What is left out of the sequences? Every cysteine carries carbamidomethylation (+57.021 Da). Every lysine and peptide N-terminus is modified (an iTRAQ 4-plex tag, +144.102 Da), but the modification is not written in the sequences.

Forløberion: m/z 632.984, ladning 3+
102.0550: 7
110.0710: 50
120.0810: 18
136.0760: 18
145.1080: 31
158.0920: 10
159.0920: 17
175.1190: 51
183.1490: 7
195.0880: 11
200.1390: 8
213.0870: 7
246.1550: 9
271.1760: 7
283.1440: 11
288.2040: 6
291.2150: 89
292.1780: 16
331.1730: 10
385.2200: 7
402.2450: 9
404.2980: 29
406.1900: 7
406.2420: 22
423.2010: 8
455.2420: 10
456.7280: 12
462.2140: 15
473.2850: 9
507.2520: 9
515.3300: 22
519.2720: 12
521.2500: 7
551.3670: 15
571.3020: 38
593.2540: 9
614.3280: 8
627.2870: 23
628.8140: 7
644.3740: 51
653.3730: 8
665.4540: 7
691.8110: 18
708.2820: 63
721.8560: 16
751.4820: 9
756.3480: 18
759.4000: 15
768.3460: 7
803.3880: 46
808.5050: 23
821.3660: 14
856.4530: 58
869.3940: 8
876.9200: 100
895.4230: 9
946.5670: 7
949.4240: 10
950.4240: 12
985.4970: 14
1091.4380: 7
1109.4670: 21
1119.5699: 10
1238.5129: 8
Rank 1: FYWDREPDELNIR
Probability correct: 0.99
Alternatives: none close
Modifications: only the fixed ones
Formula: C84[13C]3H125N22[15N]O25
Calculated monoisotopic mass: 1895.9288 Da
Cleavages seen: 12 of 12
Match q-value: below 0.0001
Protein: Dynein, axonemal, heavy chain 10 (Dnah10, D3YYQ8)
Observed mass: 1895.930 Da
Stretches of unproven order: none
What each peak is:
| m/z | ion |
|---|---|
| 102.0550 | immonium E |
| 120.0810 | immonium F |
| 136.0760 | immonium Y |
| 145.1080 | intact tag |
| 158.0920 | y1-NH3 |
| 159.0920 | immonium W |
| 175.1190 | y1 |
| 213.0870 | int. PD |
| 271.1760 | y2-NH3 |
| 288.2040 | y2 |
| 292.1780 | b1 |
| 385.2200 | y3-NH3 |
| 402.2450 | y3 |
| 455.2420 | b2 |
| 456.7280 | b5(2+) |
| 515.3300 | y4 |
| 521.2500 | b6(2+) |
| 571.3020 | y9(2+) |
| 627.2870 | b8(2+) |
| 628.8140 | y10(2+) |
| 644.3740 | y5 |
| 691.8110 | b9(2+) |
| 721.8560 | y11(2+) |
| 756.3480 | b4 |
| 759.4000 | y6 |
| 803.3880 | y12(2+) |
| 856.4530 | y7 |
| 895.4230 | b5-NH3 |
| 985.4970 | y8 |

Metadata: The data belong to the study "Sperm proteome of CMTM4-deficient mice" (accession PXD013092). In terms of species, the sample is from Mus musculus. Conditions of this sample: material: sperm; itraq mix: Cmtm4 knockout and wild type. The digest was prepared with trypsin. Data acquired on Q Exactive.